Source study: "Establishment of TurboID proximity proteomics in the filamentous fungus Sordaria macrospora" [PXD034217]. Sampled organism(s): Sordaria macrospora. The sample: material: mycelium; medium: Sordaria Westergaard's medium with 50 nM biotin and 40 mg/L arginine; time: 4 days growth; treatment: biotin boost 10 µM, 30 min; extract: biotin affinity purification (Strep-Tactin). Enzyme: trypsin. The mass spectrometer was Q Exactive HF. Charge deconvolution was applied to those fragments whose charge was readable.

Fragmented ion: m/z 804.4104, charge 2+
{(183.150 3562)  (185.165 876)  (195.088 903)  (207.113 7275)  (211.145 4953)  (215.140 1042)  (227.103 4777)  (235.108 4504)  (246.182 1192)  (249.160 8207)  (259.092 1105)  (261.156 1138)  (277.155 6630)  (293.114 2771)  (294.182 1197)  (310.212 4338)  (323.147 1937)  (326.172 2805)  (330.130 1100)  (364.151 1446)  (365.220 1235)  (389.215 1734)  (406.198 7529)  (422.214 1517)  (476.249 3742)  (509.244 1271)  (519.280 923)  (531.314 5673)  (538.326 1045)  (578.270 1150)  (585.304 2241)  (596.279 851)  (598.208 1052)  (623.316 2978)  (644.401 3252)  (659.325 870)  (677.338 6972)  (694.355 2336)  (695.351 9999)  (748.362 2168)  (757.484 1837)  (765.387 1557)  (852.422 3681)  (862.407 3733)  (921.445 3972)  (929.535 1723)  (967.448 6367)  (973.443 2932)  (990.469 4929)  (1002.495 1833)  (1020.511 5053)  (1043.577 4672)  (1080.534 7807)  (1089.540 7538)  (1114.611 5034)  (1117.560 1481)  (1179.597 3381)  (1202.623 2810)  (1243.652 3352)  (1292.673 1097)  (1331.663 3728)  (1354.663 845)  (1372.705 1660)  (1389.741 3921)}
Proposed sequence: LYEIVQNYGYAFK (99%)
Modifications: none; Formula: C78H110N16O21; Theoretical neutral mass: 1606.8031 Da; Explained intensity: 31%; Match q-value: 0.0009; Taxon: Sordaria macrospora; Precursor neutral mass: 1606.806 Da
Marked peaks:
{(183.150 3562)(none)  (185.165 876)(none)  (195.088 903)(none)  (207.113 7275)(none)  (211.145 4953)(none)  (215.140 1042)(none)  (227.103 4777)(none)  (235.108 4504)(none)  (246.182 1192)(none)  (249.160 8207)(a2)  (259.092 1105)(none)  (261.156 1138)(none)  (277.155 6630)(b2)  (293.114 2771)(none)  (294.182 1197)(y2)  (310.212 4338)(none)  (323.147 1937)(none)  (326.172 2805)(none)  (330.130 1100)(none)  (364.151 1446)(none)  (365.220 1235)(y3)  (389.215 1734)(none)  (406.198 7529)(b3)  (422.214 1517)(none)  (476.249 3742)(none)  (509.244 1271)(none)  (519.280 923)(b4)  (531.314 5673)(none)  (538.326 1045)(none)  (578.270 1150)(none)  (585.304 2241)(y5)  (596.279 851)(none)  (598.208 1052)(none)  (623.316 2978)(none)  (644.401 3252)(none)  (659.325 870)(none)  (677.338 6972)(none)  (694.355 2336)(none)  (695.351 9999)(none)  (748.362 2168)(y6)  (757.484 1837)(none)  (765.387 1557)(none)  (852.422 3681)(none)  (862.407 3733)(y7)  (921.445 3972)(none)  (929.535 1723)(none)  (967.448 6367)(none)  (973.443 2932)(y8-NH3)  (990.469 4929)(y8)  (1002.495 1833)(none)  (1020.511 5053)(none)  (1043.577 4672)(none)  (1080.534 7807)(b9)  (1089.540 7538)(y9)  (1114.611 5034)(none)  (1117.560 1481)(none)  (1179.597 3381)(none)  (1202.623 2810)(y10)  (1243.652 3352)(none)  (1292.673 1097)(none)  (1331.663 3728)(y11)  (1354.663 845)(none)  (1372.705 1660)(none)  (1389.741 3921)(none)}